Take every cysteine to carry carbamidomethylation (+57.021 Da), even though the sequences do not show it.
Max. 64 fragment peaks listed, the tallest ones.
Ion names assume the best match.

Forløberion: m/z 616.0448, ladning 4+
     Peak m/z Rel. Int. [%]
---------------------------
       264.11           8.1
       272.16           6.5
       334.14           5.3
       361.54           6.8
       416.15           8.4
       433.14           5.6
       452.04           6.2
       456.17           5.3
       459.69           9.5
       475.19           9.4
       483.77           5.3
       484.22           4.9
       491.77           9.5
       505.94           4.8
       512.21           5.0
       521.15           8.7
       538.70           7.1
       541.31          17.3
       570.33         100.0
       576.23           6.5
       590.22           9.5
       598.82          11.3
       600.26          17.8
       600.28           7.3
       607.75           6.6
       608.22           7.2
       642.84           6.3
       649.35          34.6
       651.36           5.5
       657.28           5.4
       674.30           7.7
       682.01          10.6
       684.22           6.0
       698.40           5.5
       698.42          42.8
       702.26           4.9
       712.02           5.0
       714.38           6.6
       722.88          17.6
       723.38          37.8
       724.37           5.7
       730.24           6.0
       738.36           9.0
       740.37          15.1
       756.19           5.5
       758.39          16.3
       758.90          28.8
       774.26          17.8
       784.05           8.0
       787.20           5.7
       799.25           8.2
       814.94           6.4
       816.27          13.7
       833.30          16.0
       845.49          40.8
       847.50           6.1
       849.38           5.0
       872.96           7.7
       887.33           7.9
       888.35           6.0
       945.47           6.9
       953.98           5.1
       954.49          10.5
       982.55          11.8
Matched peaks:
y5	570.33
y6	698.42
y7	845.49
y11++	649.35
y13++ isotope	758.90
y12++	722.88
y9++	541.31
y13++	758.39
b7	833.30
b7-NH3	816.27
y8	982.55
y10++	598.82
y17+++	682.01
y8++	491.77
int. SSHY	475.19
int. HYD	416.15
y16-NH3++	945.47
y14++	814.94
y16++	953.98
y13+++	505.94
Proposed peptide: NESSHYDLAFTDVHFKPGQIR
Probability: 99%
Molecular formula: C110H161N31O34 | Calculated mass: 2460.1822 Da | Matched intensity: 54% | Bonds covered: 12 of 20 | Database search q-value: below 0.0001 | Neutral mass: 2460.150 Da

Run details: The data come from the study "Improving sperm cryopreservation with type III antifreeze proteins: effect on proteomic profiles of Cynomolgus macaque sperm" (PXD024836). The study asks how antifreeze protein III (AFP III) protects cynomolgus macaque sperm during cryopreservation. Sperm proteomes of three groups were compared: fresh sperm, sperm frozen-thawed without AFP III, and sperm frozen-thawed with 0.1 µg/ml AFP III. The sample: organism: Macaca fascicularis; material: sperm. The digest was prepared with trypsin. The mass spectrometer was timsTOF Pro.